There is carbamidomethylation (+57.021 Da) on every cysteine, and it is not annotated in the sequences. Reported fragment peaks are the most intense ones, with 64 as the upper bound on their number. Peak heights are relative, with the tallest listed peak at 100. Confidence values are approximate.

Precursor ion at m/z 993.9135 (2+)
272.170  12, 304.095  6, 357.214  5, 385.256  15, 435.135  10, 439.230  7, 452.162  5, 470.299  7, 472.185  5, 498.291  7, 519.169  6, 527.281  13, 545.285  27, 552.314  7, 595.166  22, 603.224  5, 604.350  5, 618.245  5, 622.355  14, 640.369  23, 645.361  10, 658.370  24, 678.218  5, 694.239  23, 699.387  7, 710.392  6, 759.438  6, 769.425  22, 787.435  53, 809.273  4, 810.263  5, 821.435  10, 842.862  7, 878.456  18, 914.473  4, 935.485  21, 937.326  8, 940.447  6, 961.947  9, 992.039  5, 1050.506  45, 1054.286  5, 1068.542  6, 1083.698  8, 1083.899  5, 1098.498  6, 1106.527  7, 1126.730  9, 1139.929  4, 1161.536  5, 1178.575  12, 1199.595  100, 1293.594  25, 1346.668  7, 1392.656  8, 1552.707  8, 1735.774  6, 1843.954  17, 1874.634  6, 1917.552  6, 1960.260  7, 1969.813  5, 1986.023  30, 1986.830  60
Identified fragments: 272.170 y2 | 385.256 y3 | 545.285 y4 | 658.370 y5 | 821.435 y6 | 878.456 y7 | 935.485 y8 | 1050.506 y9 | 1178.575 y10 | 1293.594 y11 | 1392.656 y12 | 1552.707 y13 | 304.095 b3 | 435.135 b4 | 595.166 b5 | 694.239 b6 | 809.273 b7 | 937.326 b8 | 527.281 y4-H2O | 1161.536 y10-NH3 | 1986.830 precursor
Possible sequences: {"GDMMCVN[Deamidated]QN[Deamidated]GGYLCIPR": 0.99}
Mods: deamidation on N7 and deamidation on N9
Formula: C80H127N23O28S4
Calculated monoisotopic mass: 1985.8104 Da
Explained intensity: 44%
Bonds covered: 13 of 16
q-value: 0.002
Protein: Fibulin-5 (FBLN5, Q9UBX5)
Residues: 55-71
Observed mass: 1985.812 Da
Order taken from the database: G1-M3, P16-R17

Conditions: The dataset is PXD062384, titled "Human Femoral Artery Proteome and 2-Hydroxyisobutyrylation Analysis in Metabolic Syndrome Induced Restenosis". Organism: Homo sapiens. Proteolysis: trypsin. Run on timsTOF Pro. The peak lists were processed by MaxQuant, which moves fragments of known charge to their 1+ m/z.